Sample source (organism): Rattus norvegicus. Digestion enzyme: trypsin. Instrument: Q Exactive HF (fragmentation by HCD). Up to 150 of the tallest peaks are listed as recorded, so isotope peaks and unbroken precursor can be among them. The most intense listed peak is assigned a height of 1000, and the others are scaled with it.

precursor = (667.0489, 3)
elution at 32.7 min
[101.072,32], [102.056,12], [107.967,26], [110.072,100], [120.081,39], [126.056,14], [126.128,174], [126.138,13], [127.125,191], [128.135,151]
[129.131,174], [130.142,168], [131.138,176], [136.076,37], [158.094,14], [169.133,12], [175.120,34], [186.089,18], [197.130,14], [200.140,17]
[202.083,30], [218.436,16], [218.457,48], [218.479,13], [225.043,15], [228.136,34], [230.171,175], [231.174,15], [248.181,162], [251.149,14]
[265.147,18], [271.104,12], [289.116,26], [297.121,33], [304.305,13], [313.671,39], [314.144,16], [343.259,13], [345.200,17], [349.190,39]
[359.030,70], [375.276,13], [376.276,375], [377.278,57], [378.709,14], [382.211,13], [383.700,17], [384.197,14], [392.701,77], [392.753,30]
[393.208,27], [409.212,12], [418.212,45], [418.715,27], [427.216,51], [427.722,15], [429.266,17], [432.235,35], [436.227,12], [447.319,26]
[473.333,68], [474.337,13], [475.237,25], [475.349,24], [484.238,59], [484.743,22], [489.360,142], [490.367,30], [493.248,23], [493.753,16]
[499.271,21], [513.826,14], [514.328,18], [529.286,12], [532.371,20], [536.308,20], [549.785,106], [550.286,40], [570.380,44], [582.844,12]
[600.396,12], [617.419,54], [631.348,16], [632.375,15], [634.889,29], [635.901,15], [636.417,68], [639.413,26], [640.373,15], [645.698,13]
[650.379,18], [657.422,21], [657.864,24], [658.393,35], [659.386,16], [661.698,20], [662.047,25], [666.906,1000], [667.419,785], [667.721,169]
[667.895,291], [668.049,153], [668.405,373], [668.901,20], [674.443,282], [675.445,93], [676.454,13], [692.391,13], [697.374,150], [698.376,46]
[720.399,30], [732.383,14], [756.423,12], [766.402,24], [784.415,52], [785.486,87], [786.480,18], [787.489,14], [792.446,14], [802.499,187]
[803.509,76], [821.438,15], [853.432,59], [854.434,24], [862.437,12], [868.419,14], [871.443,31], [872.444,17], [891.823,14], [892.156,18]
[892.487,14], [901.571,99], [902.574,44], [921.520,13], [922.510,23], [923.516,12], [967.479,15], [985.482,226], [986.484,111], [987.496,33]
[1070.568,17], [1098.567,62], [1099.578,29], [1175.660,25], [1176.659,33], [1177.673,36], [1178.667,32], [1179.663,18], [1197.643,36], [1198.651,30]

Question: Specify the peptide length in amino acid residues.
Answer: Number of residues: 15.

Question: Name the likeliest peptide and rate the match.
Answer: [TMT6plex]-DSPPASSNIVQGQIK[TMT6plex], probability 99%

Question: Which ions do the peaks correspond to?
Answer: 101.072 Q immonium, 126.128 reporter, 127.125 reporter, 128.135 reporter, 129.131 reporter, 130.142 reporter, 131.138 reporter, 158.094 internal QG-CO, 186.089 internal QG, 200.140 internal NI-CO, 202.083 internal SN, 228.136 internal NI, 230.171 whole tag, 231.174 whole tag M+1, 271.104 internal SSN-H2O, 289.116 internal SSN, 345.200 b1, 376.276 y1, 377.278 y1 M+1, 432.235 b2, 489.360 y2, 490.367 y2 M+1, 529.286 b3, 600.396 y3-NH3, 617.419 y3, 657.422 y4-NH3, 674.443 y4, 675.445 y4 M+1, 676.454 y4 M+2, 697.374 b5, 698.376 b5 M+1, 766.402 b6-H2O, 784.415 b6, 785.486 y5-NH3, 802.499 y5, 803.509 y5 M+1, 853.432 b7-H2O, 854.434 b7-H2O M+1, 871.443 b7, 872.444 b7 M+1, 901.571 y6, 902.574 y6 M+1, 967.479 b8-H2O, 985.482 b8, 986.484 b8 M+1, 1070.568 a9, 1098.567 b9, 1099.578 b9 M+1, 1197.643 b10, 1198.651 b10 M+1

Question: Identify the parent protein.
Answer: WD repeat-containing protein 7 (Wdr7, Q9ERH3), residues 934 to 948.

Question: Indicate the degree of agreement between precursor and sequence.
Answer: Theoretical m/z 667.0457; mass error +4.9 ppm.

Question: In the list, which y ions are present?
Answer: y1, y2, y3, y4, y5 and y6.